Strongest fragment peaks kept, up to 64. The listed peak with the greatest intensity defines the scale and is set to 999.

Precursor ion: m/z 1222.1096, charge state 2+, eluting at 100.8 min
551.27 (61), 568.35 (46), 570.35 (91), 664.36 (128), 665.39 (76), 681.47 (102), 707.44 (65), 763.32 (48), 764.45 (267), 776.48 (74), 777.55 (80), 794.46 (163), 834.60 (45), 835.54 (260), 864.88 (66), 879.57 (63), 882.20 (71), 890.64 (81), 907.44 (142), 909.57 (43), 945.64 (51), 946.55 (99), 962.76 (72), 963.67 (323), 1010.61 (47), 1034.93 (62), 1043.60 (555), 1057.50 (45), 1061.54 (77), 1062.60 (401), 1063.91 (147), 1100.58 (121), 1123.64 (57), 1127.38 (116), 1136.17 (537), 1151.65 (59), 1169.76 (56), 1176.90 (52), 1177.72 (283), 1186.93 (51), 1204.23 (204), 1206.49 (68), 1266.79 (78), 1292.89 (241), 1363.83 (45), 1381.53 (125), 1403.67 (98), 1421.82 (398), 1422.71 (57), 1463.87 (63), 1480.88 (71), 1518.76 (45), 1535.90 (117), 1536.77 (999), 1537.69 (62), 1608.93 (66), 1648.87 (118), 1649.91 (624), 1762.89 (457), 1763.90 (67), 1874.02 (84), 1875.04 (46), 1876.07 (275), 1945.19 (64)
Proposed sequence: GDANPILLIDEDDVQAGHAASVGR[Label:13C(6)15N(4)], probability 0.99
Chemical formula: C96[13C]6H165N27[15N]4O38
Share of listed intensity explained: 86%
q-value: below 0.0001
From protein: FeS assembly protein SufD (sufD, A0A0H3KFA1)
Residues: 358-381
Protein's organism: Staphylococcus aureus
Precursor neutral mass: 2442.205 Da
Peak labels: 570.35: y(6) | 707.44: y(7) | 764.45: y(8) | 835.54: y(9) | 963.67: y(10) | 1062.60: y(11) | 1177.72: y(12) | 1292.89: y(13) | 1421.82: y(14) | 1536.77: y(15) | 1649.91: y(16) | 1762.89: y(17) | 882.20: y(17)^2 | 1876.07: y(18) | 1043.60: y(20)^2 | 1100.58: y(21)^2 | 1136.17: y(22)^2 | 568.35: b(6) | 681.47: b(7) | 794.46: b(8) | 907.44: b(9) | 1151.65: b(11) | 1266.79: b(12) | 1381.53: b(13) | 1480.88: b(14) | 1608.93: b(15) | 1874.02: b(18) | 1945.19: b(19) | 945.64: y(10)-H2O | 946.55: y(10)-NH3 | 1403.67: y(14)-H2O | 1518.76: y(15)-H2O | 1127.38: y(22)-H2O^2 | 551.27: b(6)-NH3 | 664.36: b(7)-NH3 | 776.48: b(8)-H2O | 777.55: b(8)-NH3 | 890.64: b(9)-NH3 | 1363.83: b(13)-H2O | 1463.87: b(14)-NH3 | 879.57: a(9) | 1123.64: a(11) | 1422.71: y(14) 13C | 1537.69: y(15) 13C | 1763.90: y(17) 13C | 1875.04: b(18) 13C

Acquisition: The sample is from Staphylococcus aureus subsp. aureus str. Newman. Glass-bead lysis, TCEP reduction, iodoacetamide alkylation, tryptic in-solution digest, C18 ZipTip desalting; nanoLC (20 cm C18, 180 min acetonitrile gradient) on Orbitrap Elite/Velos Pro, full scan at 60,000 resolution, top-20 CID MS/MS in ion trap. Proteins were digested with trypsin. Fragmented using CID. Fragment masses are of low resolution, good to about 0.5 m/z.